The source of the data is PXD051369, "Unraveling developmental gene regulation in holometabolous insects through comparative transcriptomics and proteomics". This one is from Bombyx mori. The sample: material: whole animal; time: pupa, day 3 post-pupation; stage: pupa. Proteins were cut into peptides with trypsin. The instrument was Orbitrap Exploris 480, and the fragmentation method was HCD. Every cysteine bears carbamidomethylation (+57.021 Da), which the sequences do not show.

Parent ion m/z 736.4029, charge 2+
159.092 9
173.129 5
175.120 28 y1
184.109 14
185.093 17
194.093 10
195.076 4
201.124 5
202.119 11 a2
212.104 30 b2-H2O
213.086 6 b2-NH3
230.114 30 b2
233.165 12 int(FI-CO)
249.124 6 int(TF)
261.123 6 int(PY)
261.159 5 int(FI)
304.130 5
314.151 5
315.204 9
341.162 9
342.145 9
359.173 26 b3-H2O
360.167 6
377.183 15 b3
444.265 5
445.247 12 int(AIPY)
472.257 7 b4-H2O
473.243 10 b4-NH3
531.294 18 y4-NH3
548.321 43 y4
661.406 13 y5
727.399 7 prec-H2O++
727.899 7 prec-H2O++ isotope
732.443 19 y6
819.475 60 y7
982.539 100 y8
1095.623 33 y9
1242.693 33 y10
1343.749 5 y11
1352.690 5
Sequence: QTFIYSAIPYLR
Probability correct: 0.99
Lower-ranked matches: none
Molecular formula: C71H106N16O18
Calculated monoisotopic mass: 1470.7871 Da
Explained intensity: 82%
Neutral mass: 1470.791 Da